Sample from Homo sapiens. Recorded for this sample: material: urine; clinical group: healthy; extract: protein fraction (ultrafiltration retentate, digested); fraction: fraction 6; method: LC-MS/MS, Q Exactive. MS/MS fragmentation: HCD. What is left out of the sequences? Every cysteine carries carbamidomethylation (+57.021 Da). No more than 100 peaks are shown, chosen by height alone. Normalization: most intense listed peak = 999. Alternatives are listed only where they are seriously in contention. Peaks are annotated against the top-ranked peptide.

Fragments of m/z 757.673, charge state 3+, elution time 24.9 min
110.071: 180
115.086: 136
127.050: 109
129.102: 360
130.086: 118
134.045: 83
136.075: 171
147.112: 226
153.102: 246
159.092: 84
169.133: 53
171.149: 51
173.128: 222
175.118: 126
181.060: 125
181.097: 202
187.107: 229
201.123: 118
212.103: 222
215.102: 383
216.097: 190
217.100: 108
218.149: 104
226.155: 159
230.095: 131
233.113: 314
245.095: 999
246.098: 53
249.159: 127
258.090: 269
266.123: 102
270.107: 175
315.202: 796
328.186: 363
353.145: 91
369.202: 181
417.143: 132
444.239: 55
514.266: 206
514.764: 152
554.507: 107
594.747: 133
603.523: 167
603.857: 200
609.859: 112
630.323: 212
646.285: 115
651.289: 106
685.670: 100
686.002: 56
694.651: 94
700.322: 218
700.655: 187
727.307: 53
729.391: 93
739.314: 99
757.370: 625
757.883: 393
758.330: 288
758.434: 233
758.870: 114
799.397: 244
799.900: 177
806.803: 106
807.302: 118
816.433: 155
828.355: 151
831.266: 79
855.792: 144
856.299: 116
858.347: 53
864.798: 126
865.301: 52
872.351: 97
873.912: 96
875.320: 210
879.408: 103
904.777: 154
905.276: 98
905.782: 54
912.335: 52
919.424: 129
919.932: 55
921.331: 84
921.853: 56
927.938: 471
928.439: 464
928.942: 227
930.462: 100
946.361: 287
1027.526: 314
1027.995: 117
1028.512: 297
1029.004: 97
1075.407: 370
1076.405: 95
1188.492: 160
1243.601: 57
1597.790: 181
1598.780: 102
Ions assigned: 147.11: y1, 218.15: y2, 315.20: y3, 444.24: y4, 630.32: y5, 729.39: y6, 816.43: y7, 930.46: y8, 1027.53: y9, 514.27: y9(2+), 1243.60: y11, 1597.79: y14, 799.40: y14(2+), 879.41: y15(2+), 927.94: y16(2+), 700.32: y18(3+), 270.11: b3, 417.14: b4, 129.10: y1-18, 130.09: y1-17, 201.12: y2-17, 919.42: y16-17(2+), 353.15: b4-64, 727.31: internal-PCPKED, 159.09: immonium W, 514.76: y9(2+) 13C, 700.66: y18(3+) 13C, 799.90: y14(2+) 13C, 919.93: y16-17(2+) 13C, 928.44: y16(2+) 13C, 928.94: y16(2+) 13C2, 1598.78: y14 13C
Best candidate: GDPM(+15.99)PCPKEDTPNSVWEPAK
Probability: 99%
Lower-ranked matches: -
Mods: oxidation on M4
Matched intensity: 34%
Source protein: Complement C1s subcomponent (C1S, P09871)
Taxon: Homo sapiens
Precursor neutral mass: 2269.997 Da
Order taken from the database: G1-D2, P7-E9, D10-T11